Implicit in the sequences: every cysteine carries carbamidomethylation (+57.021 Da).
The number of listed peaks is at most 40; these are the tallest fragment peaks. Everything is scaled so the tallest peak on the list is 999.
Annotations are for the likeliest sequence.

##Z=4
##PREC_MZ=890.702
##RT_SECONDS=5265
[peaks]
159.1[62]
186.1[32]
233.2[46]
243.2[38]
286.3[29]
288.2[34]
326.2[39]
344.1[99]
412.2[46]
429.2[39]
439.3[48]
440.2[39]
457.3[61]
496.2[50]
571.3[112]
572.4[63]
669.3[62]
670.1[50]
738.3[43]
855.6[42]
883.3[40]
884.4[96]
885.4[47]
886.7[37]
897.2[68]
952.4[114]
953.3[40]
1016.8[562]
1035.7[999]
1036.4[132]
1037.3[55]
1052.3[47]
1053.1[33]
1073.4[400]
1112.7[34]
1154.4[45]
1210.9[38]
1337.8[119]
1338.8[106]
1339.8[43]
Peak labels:
  288.2 y2 +LR
  571.3 y5 +PGE
  286.3 y5²⁺
  1112.7 y10
  1337.8 y13 +PGA
  669.3 y13²⁺
  952.4 y18²⁺
  1016.8 y19²⁺ +E
  1052.3 y20²⁺ +A
  1073.4 y30³⁺
  159.1 b2 +TG
  344.1 b4 +GQ
  326.2 b4-H2O
  439.3 b5-H2O
  496.2 b6-H2O
  1338.8 y13 13C
Candidates:
* TGGQLGPFDDRTPDAEPIAFHPGASIDLLPGELR | good, 90%
Theoretical neutral mass: 3558.7743 Da
Explained intensity: 47%
Protein: Alpha-1,4-glucan:maltose-1-phosphate maltosyltransferase (glgE, A0A1S1P9N9)
Protein positions: 425-458

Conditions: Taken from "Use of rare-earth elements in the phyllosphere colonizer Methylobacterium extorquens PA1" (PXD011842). Derived from Methylorubrum extorquens PA1. The sample: strain: PA1; material: bacterial cells; setting: in planta (Arabidopsis thaliana phyllosphere). The digesting enzyme was trypsin. These are HCD spectra acquired on Orbitrap Fusion. MS2 resolution: low (0.5 m/z tolerance).